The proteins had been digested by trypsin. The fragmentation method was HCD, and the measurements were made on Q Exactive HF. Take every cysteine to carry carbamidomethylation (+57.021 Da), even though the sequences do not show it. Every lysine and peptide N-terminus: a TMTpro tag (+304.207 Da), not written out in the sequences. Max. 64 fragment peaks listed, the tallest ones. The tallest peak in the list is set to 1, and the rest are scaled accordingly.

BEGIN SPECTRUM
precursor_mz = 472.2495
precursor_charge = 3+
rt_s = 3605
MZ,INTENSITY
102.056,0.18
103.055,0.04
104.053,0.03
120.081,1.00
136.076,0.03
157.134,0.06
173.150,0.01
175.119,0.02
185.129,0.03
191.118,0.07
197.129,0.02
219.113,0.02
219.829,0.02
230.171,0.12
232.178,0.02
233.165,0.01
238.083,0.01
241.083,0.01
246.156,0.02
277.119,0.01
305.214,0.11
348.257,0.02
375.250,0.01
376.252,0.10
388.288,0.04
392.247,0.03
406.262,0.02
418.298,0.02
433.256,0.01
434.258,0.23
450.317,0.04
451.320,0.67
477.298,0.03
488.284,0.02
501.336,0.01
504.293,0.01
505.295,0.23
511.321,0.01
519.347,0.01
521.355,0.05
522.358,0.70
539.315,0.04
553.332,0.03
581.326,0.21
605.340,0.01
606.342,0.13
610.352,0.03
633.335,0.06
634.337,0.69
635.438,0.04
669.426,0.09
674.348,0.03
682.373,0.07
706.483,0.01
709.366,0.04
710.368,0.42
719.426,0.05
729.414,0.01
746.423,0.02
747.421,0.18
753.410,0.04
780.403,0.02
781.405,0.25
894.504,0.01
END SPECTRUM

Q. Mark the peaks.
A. E immonium (102.056), M immonium (104.053), F immonium (120.081), y1 (175.119), y2 (246.156), intact tag (305.214), b1 (392.247), y4 (488.284), a2 (511.321), b2 (539.315), b3 (610.352), y6 (674.348), b5-H2O (780.403)

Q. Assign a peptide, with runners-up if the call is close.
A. SFAMGELEAR
Estimated probability: 98%

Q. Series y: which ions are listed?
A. y1, y2, y4 and y6.

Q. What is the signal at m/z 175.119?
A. The peak at m/z 175.119 comes from y1, that is, the last residue (R), charge 1+.

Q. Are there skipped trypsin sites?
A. No, none.